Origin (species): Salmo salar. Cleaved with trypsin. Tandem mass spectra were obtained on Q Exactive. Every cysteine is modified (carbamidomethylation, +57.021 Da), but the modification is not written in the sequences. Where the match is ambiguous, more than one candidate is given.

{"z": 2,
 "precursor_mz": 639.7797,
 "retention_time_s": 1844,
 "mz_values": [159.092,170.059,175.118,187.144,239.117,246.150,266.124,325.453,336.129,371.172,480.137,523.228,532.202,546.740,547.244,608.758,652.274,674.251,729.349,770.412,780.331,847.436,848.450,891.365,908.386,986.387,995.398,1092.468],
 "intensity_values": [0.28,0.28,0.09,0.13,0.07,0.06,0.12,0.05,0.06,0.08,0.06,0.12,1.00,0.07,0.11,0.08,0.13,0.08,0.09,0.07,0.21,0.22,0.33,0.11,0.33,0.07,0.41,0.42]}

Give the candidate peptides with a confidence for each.
WPSQQECTSR (99%)

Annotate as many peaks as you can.
immonium W (159.092) | y1 (175.118) | b3 (371.172) | y4 (523.228) | y9^2+ (546.740) | y5 (652.274) | y6 (780.331) | y7-NH3 (891.365) | y7 (908.386) | y9 (1092.468)

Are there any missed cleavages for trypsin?
No site was missed.